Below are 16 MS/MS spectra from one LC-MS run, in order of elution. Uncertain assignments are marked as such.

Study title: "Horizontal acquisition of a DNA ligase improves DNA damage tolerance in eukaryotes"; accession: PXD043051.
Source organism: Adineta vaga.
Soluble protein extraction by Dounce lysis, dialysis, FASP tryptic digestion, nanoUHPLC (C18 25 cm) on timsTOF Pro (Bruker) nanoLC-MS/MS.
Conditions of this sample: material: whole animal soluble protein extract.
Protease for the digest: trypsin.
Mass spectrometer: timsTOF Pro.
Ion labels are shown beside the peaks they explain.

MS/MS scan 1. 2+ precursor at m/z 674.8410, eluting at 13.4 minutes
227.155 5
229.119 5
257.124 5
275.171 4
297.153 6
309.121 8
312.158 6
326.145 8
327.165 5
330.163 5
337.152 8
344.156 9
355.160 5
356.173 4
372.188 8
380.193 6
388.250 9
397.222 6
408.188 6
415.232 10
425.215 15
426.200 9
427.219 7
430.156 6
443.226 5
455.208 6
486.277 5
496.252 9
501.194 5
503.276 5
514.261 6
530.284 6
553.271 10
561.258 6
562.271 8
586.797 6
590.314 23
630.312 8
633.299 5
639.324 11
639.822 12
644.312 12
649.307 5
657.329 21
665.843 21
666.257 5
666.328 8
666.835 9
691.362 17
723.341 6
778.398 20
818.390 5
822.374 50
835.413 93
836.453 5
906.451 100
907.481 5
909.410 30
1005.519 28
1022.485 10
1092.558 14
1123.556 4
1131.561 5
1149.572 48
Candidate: no confident match

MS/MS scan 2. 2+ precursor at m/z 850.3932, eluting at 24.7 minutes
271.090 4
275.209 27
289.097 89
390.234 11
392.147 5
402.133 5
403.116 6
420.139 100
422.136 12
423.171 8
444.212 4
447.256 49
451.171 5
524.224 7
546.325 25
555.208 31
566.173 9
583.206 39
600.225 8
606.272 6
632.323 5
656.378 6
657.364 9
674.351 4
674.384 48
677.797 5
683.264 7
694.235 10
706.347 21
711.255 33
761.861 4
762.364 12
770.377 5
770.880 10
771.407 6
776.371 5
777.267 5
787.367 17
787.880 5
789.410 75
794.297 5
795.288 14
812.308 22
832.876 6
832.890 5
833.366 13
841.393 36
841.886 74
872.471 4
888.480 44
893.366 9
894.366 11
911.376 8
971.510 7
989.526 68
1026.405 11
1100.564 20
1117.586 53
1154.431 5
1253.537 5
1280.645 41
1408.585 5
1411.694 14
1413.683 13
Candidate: unknown

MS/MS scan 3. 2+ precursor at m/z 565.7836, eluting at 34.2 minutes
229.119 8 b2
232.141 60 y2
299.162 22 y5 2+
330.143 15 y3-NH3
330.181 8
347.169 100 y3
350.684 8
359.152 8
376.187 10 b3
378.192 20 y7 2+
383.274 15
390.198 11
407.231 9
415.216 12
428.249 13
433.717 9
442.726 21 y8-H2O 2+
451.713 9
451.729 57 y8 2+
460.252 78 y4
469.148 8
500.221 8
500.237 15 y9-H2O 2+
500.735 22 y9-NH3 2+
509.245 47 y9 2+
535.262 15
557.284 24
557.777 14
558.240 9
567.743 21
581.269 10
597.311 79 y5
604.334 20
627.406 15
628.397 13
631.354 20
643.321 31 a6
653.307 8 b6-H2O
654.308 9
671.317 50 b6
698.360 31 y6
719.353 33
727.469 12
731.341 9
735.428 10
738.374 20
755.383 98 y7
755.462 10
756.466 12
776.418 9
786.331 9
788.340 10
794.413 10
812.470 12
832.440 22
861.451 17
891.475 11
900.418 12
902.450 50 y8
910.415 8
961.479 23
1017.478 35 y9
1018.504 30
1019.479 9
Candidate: IDFGTHIN(deam)GR
Assignment confidence: 0.98
Alternative assignments: nothing close
Precursor mass error: +0.9 ppm | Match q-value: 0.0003 | Residues whose order the peaks leave open: G9-R10

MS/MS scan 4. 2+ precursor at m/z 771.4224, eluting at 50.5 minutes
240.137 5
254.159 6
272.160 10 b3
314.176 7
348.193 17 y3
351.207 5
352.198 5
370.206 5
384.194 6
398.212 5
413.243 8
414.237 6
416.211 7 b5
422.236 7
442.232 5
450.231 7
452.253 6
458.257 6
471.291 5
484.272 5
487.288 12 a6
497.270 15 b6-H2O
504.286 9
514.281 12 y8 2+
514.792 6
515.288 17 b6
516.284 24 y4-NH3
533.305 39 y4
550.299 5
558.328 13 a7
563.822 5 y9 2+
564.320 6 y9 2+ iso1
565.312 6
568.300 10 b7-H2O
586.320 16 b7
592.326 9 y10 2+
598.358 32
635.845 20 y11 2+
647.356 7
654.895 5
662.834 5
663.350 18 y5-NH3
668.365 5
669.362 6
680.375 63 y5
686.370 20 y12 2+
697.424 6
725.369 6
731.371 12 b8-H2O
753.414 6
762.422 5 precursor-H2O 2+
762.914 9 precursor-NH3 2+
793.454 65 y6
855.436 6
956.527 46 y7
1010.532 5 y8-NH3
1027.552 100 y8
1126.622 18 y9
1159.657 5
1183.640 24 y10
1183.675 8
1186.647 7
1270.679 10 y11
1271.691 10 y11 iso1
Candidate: GLTSGVAYLFK(cam)SNK
Assignment confidence: 0.85
Alternative assignments: nothing close
Precursor mass error: +3.4 ppm | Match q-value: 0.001 | Residues whose order the peaks leave open: G1-L2, S12-K14

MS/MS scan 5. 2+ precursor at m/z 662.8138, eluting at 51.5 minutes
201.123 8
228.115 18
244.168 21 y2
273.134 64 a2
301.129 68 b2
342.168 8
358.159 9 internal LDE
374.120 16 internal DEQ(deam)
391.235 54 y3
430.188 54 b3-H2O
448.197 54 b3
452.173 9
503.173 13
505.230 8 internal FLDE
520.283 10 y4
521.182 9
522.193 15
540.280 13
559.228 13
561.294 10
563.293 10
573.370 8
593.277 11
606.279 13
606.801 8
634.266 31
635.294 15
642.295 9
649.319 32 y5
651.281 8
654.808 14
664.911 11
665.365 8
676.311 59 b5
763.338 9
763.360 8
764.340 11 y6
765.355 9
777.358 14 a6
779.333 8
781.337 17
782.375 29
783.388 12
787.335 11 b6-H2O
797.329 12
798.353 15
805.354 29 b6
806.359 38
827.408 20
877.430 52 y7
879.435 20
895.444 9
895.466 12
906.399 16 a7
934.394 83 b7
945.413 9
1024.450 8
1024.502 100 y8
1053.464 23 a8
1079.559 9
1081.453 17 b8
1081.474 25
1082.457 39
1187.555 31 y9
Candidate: HYFLDEQ(deam)FPK
Assignment confidence: 0.99
Alternative assignments: nothing close
Precursor mass error: -0.4 ppm | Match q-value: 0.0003 | Residues whose order the peaks leave open: P9-K10

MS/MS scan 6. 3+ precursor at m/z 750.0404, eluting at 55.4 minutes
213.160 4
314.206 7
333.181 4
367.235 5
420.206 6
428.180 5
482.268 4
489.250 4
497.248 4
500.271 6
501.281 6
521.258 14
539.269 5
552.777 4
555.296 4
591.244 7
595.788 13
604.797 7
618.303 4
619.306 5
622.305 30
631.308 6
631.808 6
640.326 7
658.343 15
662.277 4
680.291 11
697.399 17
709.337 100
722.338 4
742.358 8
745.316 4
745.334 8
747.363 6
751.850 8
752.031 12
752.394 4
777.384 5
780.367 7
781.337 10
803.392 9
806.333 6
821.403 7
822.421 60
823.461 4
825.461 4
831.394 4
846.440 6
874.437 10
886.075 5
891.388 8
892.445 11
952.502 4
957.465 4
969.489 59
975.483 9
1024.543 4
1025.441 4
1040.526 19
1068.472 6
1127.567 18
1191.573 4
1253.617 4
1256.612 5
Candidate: unassigned

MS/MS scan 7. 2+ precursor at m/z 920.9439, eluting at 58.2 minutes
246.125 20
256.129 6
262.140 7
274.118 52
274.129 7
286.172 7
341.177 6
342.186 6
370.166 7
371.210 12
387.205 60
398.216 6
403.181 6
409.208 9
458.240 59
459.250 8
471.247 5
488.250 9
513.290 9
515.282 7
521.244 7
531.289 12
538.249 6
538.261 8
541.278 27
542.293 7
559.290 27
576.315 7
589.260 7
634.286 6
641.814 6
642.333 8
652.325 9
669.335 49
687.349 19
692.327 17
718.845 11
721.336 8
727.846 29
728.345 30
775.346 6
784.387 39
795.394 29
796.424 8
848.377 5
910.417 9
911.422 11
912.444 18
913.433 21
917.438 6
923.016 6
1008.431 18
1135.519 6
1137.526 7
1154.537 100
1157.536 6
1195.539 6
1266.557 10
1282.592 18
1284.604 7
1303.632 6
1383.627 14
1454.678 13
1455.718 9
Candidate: unidentified

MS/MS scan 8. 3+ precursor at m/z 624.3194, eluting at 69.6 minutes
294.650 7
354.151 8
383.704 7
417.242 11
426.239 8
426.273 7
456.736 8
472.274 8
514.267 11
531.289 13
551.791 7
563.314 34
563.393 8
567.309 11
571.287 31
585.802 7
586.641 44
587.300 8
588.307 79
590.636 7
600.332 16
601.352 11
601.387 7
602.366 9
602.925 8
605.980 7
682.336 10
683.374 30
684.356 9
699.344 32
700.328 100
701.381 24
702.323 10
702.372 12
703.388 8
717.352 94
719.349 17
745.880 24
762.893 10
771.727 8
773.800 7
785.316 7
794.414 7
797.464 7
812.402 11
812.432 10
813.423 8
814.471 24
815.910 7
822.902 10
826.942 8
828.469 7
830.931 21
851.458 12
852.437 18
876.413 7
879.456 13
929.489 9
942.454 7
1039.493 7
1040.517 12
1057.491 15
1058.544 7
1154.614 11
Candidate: no reliable match

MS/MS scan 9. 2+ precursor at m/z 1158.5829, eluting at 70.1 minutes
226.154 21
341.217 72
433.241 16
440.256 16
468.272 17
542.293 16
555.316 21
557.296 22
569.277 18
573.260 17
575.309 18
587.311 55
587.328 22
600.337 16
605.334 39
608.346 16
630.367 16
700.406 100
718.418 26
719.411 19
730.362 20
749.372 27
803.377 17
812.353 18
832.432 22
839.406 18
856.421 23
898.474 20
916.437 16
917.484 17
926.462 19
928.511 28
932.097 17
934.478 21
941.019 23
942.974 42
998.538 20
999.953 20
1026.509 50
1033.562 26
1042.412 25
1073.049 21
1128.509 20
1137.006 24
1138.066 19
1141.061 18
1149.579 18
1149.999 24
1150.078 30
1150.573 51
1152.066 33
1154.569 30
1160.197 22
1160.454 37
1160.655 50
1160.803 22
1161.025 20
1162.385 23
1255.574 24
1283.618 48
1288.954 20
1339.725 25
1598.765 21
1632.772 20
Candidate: unknown

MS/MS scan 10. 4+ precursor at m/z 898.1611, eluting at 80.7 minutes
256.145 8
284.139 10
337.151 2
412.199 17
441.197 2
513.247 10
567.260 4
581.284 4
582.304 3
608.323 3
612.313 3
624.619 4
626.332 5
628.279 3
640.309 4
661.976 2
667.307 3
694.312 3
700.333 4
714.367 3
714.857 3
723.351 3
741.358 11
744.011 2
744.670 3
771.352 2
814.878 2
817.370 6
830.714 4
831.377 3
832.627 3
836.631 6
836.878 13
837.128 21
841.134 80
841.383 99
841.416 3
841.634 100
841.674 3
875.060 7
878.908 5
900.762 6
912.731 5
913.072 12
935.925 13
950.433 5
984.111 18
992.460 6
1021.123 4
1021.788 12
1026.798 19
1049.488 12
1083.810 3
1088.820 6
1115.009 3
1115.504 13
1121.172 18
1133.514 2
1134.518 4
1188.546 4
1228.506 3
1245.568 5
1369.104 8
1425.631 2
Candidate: no reliable match

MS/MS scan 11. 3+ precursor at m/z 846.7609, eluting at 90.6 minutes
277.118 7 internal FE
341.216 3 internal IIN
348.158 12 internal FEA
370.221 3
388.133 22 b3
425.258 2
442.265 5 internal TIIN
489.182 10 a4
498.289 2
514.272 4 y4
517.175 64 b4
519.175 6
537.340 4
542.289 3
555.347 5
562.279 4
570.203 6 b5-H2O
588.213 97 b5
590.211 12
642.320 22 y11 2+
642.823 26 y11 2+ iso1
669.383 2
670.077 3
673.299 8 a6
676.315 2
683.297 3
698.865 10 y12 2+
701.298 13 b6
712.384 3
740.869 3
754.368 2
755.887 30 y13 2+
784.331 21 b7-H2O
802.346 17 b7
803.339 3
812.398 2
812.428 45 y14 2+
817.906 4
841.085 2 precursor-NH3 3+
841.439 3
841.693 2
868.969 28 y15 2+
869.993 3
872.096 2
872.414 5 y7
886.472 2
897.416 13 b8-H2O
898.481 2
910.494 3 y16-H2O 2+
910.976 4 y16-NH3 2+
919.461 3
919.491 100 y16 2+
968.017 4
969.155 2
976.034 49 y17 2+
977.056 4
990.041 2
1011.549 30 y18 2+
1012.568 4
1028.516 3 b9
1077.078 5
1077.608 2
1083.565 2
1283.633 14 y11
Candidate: C(pyrocam)PFEAITIINLPSNLDKDTTHR
Assignment confidence: 0.70
Alternative assignments: nothing close

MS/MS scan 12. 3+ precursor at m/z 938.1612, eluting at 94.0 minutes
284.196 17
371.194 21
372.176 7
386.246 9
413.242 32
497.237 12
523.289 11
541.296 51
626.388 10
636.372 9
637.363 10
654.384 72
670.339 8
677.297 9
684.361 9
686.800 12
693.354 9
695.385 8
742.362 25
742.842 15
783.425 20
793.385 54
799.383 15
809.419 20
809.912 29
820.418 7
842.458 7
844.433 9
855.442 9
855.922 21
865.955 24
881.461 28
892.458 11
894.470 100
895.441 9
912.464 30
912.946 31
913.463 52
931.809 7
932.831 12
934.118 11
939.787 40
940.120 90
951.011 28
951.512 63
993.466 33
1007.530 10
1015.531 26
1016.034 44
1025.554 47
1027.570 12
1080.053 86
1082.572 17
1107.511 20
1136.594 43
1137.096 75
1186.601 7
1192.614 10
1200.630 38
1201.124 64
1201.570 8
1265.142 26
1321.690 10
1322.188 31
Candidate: no reliable match

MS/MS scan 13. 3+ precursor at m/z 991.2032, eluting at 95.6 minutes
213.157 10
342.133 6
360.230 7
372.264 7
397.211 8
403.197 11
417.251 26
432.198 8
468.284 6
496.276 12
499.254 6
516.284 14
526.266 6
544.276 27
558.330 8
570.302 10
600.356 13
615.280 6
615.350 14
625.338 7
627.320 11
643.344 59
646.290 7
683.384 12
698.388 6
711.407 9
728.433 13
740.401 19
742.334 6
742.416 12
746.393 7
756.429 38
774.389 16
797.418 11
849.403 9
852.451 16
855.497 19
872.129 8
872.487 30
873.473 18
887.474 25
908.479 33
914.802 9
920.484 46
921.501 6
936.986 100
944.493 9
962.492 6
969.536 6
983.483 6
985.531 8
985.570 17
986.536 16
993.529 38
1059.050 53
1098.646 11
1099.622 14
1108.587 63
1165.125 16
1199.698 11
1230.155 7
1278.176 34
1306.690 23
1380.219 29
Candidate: none found

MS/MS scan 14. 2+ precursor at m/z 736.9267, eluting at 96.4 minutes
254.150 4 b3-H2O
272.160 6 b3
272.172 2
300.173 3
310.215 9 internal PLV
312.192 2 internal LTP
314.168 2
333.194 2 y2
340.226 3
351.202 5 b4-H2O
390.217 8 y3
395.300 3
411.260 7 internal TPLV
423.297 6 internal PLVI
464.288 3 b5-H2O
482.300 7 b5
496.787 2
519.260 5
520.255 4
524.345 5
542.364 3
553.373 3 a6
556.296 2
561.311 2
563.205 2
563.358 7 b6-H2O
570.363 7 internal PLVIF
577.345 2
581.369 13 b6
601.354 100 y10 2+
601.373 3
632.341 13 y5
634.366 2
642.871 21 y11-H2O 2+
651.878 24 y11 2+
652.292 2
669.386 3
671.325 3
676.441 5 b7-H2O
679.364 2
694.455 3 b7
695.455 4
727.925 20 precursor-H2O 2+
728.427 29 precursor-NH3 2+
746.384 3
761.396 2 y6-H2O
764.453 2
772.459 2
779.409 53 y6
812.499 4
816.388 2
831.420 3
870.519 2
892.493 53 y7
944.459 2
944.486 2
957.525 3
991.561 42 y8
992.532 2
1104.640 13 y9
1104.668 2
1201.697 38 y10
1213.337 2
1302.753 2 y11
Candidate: GLTPLVIFVE(me)GWK
Assignment confidence: 0.45
Alternative assignments: nothing close

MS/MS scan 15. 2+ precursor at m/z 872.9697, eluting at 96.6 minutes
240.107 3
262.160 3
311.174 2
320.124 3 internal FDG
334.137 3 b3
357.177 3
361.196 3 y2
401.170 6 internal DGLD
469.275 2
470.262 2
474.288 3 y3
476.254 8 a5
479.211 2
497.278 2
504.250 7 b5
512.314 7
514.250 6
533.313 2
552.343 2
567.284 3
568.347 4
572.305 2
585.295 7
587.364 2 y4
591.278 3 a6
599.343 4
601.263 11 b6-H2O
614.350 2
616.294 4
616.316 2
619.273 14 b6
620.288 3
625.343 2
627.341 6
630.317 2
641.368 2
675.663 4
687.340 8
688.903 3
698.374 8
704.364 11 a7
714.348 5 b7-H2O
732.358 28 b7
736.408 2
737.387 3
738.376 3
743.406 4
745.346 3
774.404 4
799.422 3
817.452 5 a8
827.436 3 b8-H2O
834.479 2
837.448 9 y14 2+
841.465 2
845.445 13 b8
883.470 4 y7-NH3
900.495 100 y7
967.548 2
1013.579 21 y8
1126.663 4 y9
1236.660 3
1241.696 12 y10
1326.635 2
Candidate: AFDGLDLIPSEILWR
Assignment confidence: 0.99
Alternative assignments: nothing close
Precursor mass error: +3.0 ppm | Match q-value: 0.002 | Residues whose order the peaks leave open: F2-D3, G4-L5, P9-E11, W14-R15

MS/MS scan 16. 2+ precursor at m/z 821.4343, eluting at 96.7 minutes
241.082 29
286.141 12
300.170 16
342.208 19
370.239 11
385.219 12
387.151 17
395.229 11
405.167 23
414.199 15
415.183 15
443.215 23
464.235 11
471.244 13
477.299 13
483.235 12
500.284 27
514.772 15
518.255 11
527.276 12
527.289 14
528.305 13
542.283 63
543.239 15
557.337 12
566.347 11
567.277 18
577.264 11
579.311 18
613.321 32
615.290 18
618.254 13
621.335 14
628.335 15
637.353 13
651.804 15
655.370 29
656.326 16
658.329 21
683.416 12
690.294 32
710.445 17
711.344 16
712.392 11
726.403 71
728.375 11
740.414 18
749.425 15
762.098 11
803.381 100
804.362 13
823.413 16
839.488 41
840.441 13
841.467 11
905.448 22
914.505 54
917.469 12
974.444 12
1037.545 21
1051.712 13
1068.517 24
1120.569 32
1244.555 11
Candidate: none found